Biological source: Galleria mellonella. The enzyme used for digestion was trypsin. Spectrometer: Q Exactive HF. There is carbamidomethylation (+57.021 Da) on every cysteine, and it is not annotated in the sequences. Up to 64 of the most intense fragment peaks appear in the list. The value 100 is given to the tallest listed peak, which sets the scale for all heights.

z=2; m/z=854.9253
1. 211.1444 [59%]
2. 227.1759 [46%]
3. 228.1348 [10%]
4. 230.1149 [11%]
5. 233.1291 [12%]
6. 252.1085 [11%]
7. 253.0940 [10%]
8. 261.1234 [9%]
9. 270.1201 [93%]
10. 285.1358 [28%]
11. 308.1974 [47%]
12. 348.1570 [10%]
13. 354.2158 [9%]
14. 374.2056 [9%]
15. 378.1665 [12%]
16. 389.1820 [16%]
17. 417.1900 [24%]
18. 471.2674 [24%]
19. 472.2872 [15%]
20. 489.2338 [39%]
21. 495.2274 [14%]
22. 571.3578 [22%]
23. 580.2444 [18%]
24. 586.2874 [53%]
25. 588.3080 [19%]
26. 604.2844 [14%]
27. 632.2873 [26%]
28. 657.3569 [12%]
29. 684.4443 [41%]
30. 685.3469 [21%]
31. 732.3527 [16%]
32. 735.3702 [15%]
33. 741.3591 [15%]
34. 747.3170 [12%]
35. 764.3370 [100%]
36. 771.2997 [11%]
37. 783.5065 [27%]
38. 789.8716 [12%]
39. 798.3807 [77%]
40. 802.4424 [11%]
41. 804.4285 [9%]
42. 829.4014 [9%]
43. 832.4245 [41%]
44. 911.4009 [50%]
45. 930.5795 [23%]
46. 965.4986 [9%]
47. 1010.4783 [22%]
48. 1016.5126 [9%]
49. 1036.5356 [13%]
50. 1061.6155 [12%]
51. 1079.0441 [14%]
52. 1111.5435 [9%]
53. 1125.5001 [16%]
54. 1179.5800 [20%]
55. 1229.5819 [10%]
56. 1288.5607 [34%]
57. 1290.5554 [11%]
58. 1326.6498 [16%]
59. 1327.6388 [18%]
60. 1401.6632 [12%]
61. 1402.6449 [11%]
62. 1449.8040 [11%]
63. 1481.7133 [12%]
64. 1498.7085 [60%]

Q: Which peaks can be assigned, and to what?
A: y2 270.1201 | y3 417.1900 | y4 580.2444 | y6 764.3370 | y7 911.4009 | y8 1010.4783 | y9 1125.5001 | y10 1288.5607 | y11 1401.6632 | y12 1498.7085 | y13^2+ 798.3807 | b2 211.1444 | b3 308.1974 | y2-H2O 252.1085 | y2-NH3 253.0940 | y6-NH3 747.3170 | y13-NH3^2+ 789.8716 | FH internal 285.1358 | PSY internal 348.1570 | PIY internal 374.2056 | YDV internal 378.1665 | PIYD internal 489.2338 | FPSY internal 495.2274 | PPIYD internal 586.2874 | PIYDV internal 588.3080 | PSYFH internal 632.2873 | PIYDVF internal 735.3702

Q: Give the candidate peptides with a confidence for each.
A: IPPIYDVFPSYFHN
Conf.: 99%